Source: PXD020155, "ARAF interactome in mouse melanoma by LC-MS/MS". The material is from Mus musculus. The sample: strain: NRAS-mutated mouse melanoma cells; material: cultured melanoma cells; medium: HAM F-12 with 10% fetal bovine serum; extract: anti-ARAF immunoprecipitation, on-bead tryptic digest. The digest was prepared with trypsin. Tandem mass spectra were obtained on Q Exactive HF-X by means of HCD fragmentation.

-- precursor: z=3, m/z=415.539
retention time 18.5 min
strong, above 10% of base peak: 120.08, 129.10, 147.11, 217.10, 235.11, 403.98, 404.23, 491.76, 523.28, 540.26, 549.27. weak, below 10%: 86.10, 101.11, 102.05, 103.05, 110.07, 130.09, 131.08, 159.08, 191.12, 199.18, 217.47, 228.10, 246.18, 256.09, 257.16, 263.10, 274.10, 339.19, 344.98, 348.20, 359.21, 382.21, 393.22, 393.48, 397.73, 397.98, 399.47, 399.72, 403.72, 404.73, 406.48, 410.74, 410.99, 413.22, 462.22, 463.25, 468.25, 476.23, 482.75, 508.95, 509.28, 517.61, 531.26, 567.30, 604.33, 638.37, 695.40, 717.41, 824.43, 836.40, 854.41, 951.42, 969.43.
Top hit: FDGTEGPRTHK
Estimated probability: 99%
Mods: none; Chemical formula: C53H81N17O18; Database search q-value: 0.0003; Protein: La-related protein 1 (Larp1, Q6ZQ58); Residues: 343-353; Species: Mus musculus; Neutral mass: 1243.595 Da; Order not shown by the fragments: P7-H10
Fragment annotation:
101.11 Imm-K
102.05 Imm-E
110.07 Imm-H
120.08 Imm-F
129.10 y1-H2O
130.09 y1-NH3
131.08 int GT-CO
147.11 y1
159.08 int GT
235.11 a2
256.09 int DGT-H2O
263.10 b2
274.10 int DGT
339.19 y6-H2O^2
348.20 y6^2
403.72 y7-H2O^2
463.25 y8^2
482.75 y9-H2O^2
491.76 y9^2
540.26 y10-H2O^2
549.27 y10^2
638.37 y5
695.40 y6
824.43 y7